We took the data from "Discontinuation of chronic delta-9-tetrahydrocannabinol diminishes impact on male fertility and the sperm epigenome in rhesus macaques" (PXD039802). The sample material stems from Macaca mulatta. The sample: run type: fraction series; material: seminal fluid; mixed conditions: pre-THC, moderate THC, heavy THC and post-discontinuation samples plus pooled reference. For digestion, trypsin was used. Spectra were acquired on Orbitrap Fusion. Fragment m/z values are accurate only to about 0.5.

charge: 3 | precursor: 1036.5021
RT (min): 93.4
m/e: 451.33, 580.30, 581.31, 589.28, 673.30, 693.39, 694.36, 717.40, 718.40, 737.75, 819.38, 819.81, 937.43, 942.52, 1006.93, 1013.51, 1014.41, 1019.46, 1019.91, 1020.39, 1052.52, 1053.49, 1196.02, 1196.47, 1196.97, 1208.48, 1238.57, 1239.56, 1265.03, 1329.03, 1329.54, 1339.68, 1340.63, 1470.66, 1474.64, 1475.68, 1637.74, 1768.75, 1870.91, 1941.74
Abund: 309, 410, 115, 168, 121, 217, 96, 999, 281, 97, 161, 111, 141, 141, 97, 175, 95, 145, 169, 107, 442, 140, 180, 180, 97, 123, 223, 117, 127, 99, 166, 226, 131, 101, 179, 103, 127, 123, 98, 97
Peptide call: [TMTpro]-GQVQPQASNMEYMTWDDELEK[TMTpro]
Confidence in the match: 99%
Chemical formula: C122[13C]14H209N29[15N]4O45S2
Theoretical neutral mass: 3106.4873 Da
Intensity explained: 85%
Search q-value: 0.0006
Precursor neutral mass: 3106.484 Da
Stretches of unproven order: G1-V3, P5-Q6, S8-M10, D17-E18
Fragment matches: y1 = 451.33 | y2 = 580.30 | y2 M+1 = 581.31 | b3 = 589.28 | b10++ = 673.30 | y3 = 693.39 | y3 M+1 = 694.36 | b4 = 717.40 | b4 M+1 = 718.40 | b11++ = 737.75 | b12++ = 819.38 | y5 = 937.43 | b6 = 942.52 | b7 = 1013.51 | b7 M+1 = 1014.41 | b15-H2O++ = 1019.46 | y6 = 1052.52 | y6 M+1 = 1053.49 | y17++ = 1196.02 | b18++ = 1208.48 | y7 = 1238.57 | y7 M+1 = 1239.56 | b19++ = 1265.03 | b20++ = 1329.54 | y8 = 1339.68 | y8 M+1 = 1340.63 | y9 = 1470.66 | b11 = 1474.64 | b11 M+1 = 1475.68 | b12 = 1637.74 | b13 = 1768.75